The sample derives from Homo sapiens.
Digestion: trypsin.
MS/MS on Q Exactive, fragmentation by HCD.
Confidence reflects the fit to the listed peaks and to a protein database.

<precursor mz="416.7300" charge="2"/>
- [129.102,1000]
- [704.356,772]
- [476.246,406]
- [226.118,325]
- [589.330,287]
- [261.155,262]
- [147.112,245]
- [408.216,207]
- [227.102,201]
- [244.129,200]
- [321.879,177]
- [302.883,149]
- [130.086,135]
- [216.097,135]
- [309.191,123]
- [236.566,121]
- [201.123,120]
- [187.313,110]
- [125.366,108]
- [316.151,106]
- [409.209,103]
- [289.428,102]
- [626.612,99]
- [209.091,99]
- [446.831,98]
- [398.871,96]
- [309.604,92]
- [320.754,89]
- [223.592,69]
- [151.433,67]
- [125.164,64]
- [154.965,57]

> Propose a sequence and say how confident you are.
1. KDISQNK (0.99)

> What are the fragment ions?
129.102 y1-H2O, 130.086 y1-NH3, 147.112 y1, 201.123 internal IS, 216.097 internal SQ, 226.118 b2-H2O, 227.102 b2-NH3, 244.129 b2, 261.155 y2, 316.151 internal DIS, 408.216 p-NH3++, 476.246 y4, 589.330 y5, 704.356 y6

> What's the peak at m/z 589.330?
The ion at m/z 589.330 is y5, corresponding to the last 5 residues (ISQNK), charge 1+.

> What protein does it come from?
Heat shock 70 kDa protein 1-like (HSPA1L, P34931), residues 253 to 259; the same sequence is also encoded elsewhere (other genes: 1).

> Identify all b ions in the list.
b2.